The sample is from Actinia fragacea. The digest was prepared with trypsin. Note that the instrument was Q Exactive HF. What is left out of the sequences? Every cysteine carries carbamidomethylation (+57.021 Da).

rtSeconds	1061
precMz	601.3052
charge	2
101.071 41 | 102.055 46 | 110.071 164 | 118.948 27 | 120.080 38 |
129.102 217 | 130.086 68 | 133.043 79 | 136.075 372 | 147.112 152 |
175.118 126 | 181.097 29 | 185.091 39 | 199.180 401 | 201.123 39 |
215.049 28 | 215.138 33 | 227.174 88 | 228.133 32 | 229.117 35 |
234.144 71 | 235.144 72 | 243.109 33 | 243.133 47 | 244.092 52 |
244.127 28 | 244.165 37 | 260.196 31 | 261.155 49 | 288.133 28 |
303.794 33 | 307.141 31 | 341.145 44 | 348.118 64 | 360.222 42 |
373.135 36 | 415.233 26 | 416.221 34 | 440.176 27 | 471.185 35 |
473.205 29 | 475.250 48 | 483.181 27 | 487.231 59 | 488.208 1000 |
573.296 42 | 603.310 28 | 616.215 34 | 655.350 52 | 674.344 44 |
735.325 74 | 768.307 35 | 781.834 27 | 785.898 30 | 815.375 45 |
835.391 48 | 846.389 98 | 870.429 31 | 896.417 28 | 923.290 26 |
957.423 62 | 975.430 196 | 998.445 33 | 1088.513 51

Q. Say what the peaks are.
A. 147.112 = y_1; 261.155 = y_2; 360.222 = y_3; 475.250 = y_4; 603.310 = y_5; 674.344 = y_6; 846.389 = y_8; 975.430 = y_9; 1088.513 = y_10; 227.174 = b_2; 129.102 = y_1-H2O; 130.086 = y_1-NH3; 244.127 = y_2-NH3; 957.423 = y_9-H2O; 199.180 = a_2; 244.092 = GDA internal; 373.135 = EGDA internal; 101.071 = imm. Q; 102.055 = imm. E

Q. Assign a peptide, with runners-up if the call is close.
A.
#1 IIEGDAQDVNK | very high

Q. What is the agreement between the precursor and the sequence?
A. By calculation the m/z is 601.3066, which means an error of -2.3 ppm.

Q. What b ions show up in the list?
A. b2.